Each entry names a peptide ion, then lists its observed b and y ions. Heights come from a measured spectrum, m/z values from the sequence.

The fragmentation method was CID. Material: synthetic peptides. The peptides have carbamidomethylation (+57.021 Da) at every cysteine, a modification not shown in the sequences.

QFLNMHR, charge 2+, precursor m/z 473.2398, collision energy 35
> 175.119: 29% y1
> 276.134: 26% b2
> 279.134: 5% y4++
> 312.178: 30% y2
> 335.676: 23% y5++
> 386.184: 8% b6++
> 389.218: 19% b3
> 409.211: 23% y6++
> 443.218: 25% y3
> 503.261: 3% b4
> 557.261: 39% y4
> 634.302: 4% b5
> 670.345: 100% y5
> 771.361: 15% b6
> 817.414: 8% y6

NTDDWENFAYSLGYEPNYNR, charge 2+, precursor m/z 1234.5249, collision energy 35
> 446.152: 1% b4
> 452.225: 2% y3
> 566.268: 1% y4
> 632.231: 1% b5
> 663.321: 88% y5
> 761.274: 3% b6
> 792.363: 56% y6
> 854.392: 1% y14++
> 875.317: 3% b7
> 955.427: 18% y7
> 1012.448: 100% y8
> 1022.385: 9% b8
> 1093.422: 9% b9
> 1125.532: 22% y9
> 1126.980: 17% y18++
> 1212.564: 61% y10
> 1256.485: 11% b10
> 1343.517: 6% b11
> 1375.628: 32% y11
> 1446.665: 25% y12
> 1456.602: 14% b12
> 1513.623: 5% b13
> 1593.733: 7% y13
> 1676.686: 14% b14
> 1707.776: 10% y14
> 1805.729: 23% b15
> 1836.819: 4% y15
> 1902.782: 1% b16

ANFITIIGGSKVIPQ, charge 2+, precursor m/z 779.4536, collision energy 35
> 244.129: 24% y2
> 333.156: 1% b3
> 357.213: 3% y3
> 364.719: 1% y7++
> 393.229: 1% y8++
> 446.240: 1% b4
> 456.282: 1% y4
> 506.314: 1% y10++
> 547.287: 1% b5
> 551.816: 1% b11++
> 584.377: 1% y5
> 601.351: 3% b12++
> 613.379: 1% y12++
> 657.893: 5% b13++
> 660.372: 1% b6
> 671.409: 2% y6
> 686.914: 1% y13++
> 706.419: 7% b14++
> 728.430: 10% y7
> 785.452: 1% y8
> 830.477: 1% b8
> 887.499: 1% b9
> 898.536: 2% y9
> 974.531: 1% b10
> 1011.620: 1% y10
> 1102.625: 2% b11
> 1112.667: 1% y11
> 1201.694: 9% b12
> 1225.751: 1% y12
> 1314.778: 100% b13
> 1411.831: 1% b14

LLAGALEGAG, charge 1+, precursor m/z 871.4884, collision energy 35
> 298.213: 1% b3
> 333.140: 1% y4
> 355.234: 1% b4
> 426.271: 5% b5
> 446.225: 2% y5
> 517.262: 1% y6
> 539.355: 11% b6
> 574.283: 6% y7
> 645.320: 2% y8
> 668.398: 30% b7
> 725.419: 20% b8
> 758.404: 2% y9
> 796.456: 100% b9

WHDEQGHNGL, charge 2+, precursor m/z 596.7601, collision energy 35
> 189.123: 1% y2
> 249.127: 1% y5++
> 303.166: 8% y3
> 324.146: 89% b2
> 377.151: 1% b6++
> 377.678: 1% y7++
> 435.191: 3% y8++
> 439.172: 18% b3
> 440.225: 11% y4
> 445.681: 9% b7++
> 497.247: 16% y5
> 502.702: 70% b8++
> 503.720: 67% y9++
> 531.213: 46% b9++
> 568.215: 16% b4
> 625.305: 8% y6
> 696.274: 14% b5
> 753.295: 6% b6
> 754.348: 13% y7
> 869.375: 100% y8
> 890.354: 23% b7
> 1004.397: 1% b8
> 1006.434: 6% y9
> 1061.418: 1% b9

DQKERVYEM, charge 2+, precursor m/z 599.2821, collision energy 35
> 244.093: 13% b2
> 251.119: 6% b4++
> 279.101: 20% y2
> 329.169: 5% b5++
> 349.171: 1% y5++
> 372.188: 8% b3
> 442.164: 14% y3
> 460.235: 40% b7++
> 477.739: 35% y7++
> 501.230: 13% b4
> 524.757: 100% b8++
> 541.233: 12% y4
> 541.769: 96% y8++
> 657.331: 8% b5
> 697.334: 18% y5
> 756.400: 28% b6
> 826.376: 33% y6
> 919.463: 31% b7
> 954.471: 19% y7
> 1048.506: 5% b8
> 1082.530: 1% y8

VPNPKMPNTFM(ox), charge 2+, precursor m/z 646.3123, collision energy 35
> 197.128: 4% b2
> 311.171: 12% b3
> 313.122: 24% y2
> 334.183: 1% b6++
> 408.224: 3% b4
> 414.169: 5% y3
> 439.731: 2% b8++
> 490.255: 9% b9++
> 491.230: 11% y8++
> 528.212: 5% y4
> 536.319: 9% b5
> 548.252: 20% y9++
> 563.789: 40% b10++
> 596.778: 100% y10++
> 625.265: 75% y5
> 667.360: 27% b6
> 756.305: 18% y6
> 764.412: 2% b7
> 878.455: 11% b8
> 884.400: 8% y7
> 979.503: 27% b9
> 981.453: 64% y8
> 1095.496: 20% y9
> 1126.571: 46% b10
> 1192.549: 1% y10

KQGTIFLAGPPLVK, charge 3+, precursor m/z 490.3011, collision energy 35
> 147.113: 2% y1
> 180.136: 1% y3++
> 208.119: 1% b4++
> 228.663: 1% y4++
> 246.181: 1% y2
> 257.161: 3% b2
> 277.189: 11% y5++
> 305.700: 6% y6++
> 314.182: 2% b3
> 338.195: 3% b6++
> 341.218: 26% y7++
> 359.265: 1% y3
> 394.737: 38% b7++
> 397.760: 19% y8++
> 415.230: 3% b4
> 430.255: 100% b8++
> 458.766: 65% b9++
> 471.295: 11% y9++
> 507.293: 1% b10++
> 528.314: 6% b5
> 553.371: 50% y5
> 555.819: 1% b11++
> 578.360: 2% y11++
> 610.392: 99% y6
> 612.361: 5% b12++
> 661.895: 18% b13++
> 670.900: 2% y13++
> 675.382: 14% b6
> 681.429: 39% y7
> 788.466: 19% b7
> 794.513: 4% y8
> 859.504: 3% b8
> 916.525: 1% b9
> 1054.666: 1% y10
> 1223.715: 1% b12

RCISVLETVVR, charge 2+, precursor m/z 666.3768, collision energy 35
> 274.187: 5% y2
> 302.177: 1% y5++
> 317.139: 4% b2
> 365.207: 2% b6++
> 373.256: 6% y3
> 408.253: 3% y7++
> 429.729: 2% b7++
> 430.223: 9% b3
> 474.303: 87% y4
> 480.253: 11% b8++
> 508.311: 2% y9++
> 517.255: 7% b4
> 529.787: 3% b9++
> 588.326: 11% y10++
> 603.346: 12% y5
> 616.324: 26% b5
> 716.430: 11% y6
> 729.408: 25% b6
> 815.499: 8% y7
> 858.450: 100% b7
> 902.531: 29% y8
> 959.498: 24% b8
> 1015.615: 40% y9
> 1058.566: 34% b9
> 1157.635: 66% b10
> 1175.645: 64% y10

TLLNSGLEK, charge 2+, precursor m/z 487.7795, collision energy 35
> 147.113: 1% y1
> 215.139: 32% b2
> 223.634: 1% y4++
> 267.150: 1% y5++
> 276.155: 1% y2
> 324.172: 1% y6++
> 328.223: 6% b3
> 380.714: 6% y7++
> 389.239: 1% y3
> 437.256: 3% y8++
> 442.266: 3% b4
> 446.261: 3% y4
> 529.298: 1% b5
> 533.293: 6% y5
> 586.320: 1% b6
> 647.336: 28% y6
> 699.404: 1% b7
> 760.420: 100% y7
> 828.446: 1% b8
> 873.504: 1% y8

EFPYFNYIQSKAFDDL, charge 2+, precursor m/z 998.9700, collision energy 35
> 362.156: 1% y3
> 374.171: 1% b3
> 462.227: 1% y8++
> 509.224: 4% y4
> 537.234: 1% b4
> 580.261: 3% y5
> 600.301: 1% y10++
> 657.322: 1% y11++
> 684.303: 4% b5
> 708.356: 6% y6
> 709.343: 3% b11++
> 730.856: 1% y12++
> 744.862: 1% b12++
> 795.388: 29% y7
> 798.346: 5% b6
> 812.388: 1% y13++
> 818.396: 4% b13++
> 860.914: 100% y14++
> 923.447: 12% y8
> 933.423: 14% b15++
> 934.449: 6% y15++
> 961.409: 4% b7
> 1036.531: 10% y9
> 1074.493: 5% b8
> 1199.594: 6% y10
> 1202.552: 5% b9
> 1289.584: 3% b10
> 1313.637: 12% y11
> 1417.679: 3% b11
> 1460.706: 6% y12
> 1488.716: 4% b12
> 1623.769: 1% y13
> 1635.784: 2% b13
> 1720.822: 2% y14
> 1750.811: 1% b14

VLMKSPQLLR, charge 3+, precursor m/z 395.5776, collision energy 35
> 175.119: 2% y1
> 201.147: 1% y3++
> 213.160: 18% b2
> 265.176: 1% y4++
> 280.167: 1% b5++
> 288.203: 2% y2
> 313.703: 1% y5++
> 344.200: 1% b3
> 357.219: 1% y6++
> 401.287: 2% y3
> 421.266: 5% y7++
> 449.265: 1% b8++
> 472.295: 6% b4
> 486.787: 100% y8++
> 505.807: 1% b9++
> 529.346: 1% y4
> 543.329: 25% y9++
> 559.327: 1% b5
> 626.398: 1% y5
> 656.380: 1% b6
> 713.430: 3% y6
> 784.439: 1% b7
> 841.525: 1% y7

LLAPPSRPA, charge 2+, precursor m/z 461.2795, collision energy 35
> 187.108: 9% y2
> 227.175: 27% b2
> 264.150: 2% y5++
> 298.213: 16% b3
> 312.677: 66% y6++
> 343.209: 28% y3
> 348.195: 39% y7++
> 368.229: 59% b7++
> 395.265: 8% b4
> 404.737: 50% y8++
> 416.756: 100% b8++
> 430.241: 31% y4
> 492.318: 2% b5
> 527.294: 13% y5
> 579.350: 3% b6
> 624.346: 29% y6
> 695.383: 44% y7
> 735.451: 5% b7
> 808.468: 16% y8
> 832.504: 24% b8